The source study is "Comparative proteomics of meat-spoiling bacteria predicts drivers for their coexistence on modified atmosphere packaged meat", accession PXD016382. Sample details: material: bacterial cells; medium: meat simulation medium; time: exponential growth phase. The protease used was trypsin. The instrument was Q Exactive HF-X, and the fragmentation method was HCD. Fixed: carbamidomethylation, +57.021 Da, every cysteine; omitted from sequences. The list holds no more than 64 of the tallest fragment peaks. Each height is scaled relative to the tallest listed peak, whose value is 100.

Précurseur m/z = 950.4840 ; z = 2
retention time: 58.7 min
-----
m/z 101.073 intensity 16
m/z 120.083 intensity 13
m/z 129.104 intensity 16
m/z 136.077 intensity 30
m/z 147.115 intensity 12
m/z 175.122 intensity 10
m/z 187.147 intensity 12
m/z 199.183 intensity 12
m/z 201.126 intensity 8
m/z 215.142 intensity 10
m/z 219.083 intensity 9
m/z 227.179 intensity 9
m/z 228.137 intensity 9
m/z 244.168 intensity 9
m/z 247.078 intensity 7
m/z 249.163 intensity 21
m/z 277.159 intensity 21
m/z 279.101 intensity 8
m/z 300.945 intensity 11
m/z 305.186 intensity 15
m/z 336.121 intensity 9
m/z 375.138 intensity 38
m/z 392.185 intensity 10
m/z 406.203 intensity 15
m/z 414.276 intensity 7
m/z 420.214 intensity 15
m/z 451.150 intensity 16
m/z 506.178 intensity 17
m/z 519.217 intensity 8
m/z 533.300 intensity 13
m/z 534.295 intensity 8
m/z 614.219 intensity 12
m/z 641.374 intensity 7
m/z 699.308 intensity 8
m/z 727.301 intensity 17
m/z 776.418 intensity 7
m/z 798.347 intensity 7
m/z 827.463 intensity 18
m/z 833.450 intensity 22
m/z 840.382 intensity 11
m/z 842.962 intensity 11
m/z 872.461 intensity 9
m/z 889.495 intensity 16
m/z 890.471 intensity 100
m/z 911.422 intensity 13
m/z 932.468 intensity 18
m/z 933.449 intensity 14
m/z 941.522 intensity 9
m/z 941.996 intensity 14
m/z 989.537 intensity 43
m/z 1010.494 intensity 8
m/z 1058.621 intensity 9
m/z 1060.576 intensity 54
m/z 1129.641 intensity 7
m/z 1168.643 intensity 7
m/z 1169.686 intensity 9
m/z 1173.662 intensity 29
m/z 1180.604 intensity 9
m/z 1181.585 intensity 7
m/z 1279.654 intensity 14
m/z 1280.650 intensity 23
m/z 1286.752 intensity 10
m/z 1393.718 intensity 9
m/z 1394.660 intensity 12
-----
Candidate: DGYDYLLAVGGGSVIDGTK, probability 0.99
PTMs: none; Formula: C84H130N20O30; Theoretical neutral mass: 1898.9262 Da; Bond coverage: 13 of 18; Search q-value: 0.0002; Protein: Iron-containing alcohol dehydrogenase (RAK27_15485, A0AAW9K951); Location: 88-106; Measured neutral mass: 1898.953 Da; Order not shown by the fragments: D1-Y3, G12-V14, G17-T18
What each peak is: 129.104 y1-H2O+; 136.077 imm(Y); 147.115 y1+; 199.183 internal LL-CO; 227.179 internal LL; 228.137 internal AVG; 249.163 internal YL-CO; 277.159 internal YL; 279.101 internal YD; 305.186 y3+; 336.121 b3+; 392.185 internal DYL; 420.214 y4+; 451.150 b4+; 533.300 y5+; 614.219 b5+; 699.308 a6+; 727.301 b6+; 776.418 y8+; 833.450 y9+; 840.382 b7+; 872.461 y10-H2O+; 890.471 y10+; 911.422 b8+; 989.537 y11+; 1010.494 b9+; 1060.576 y12+; 1173.662 y13+; 1286.752 y14+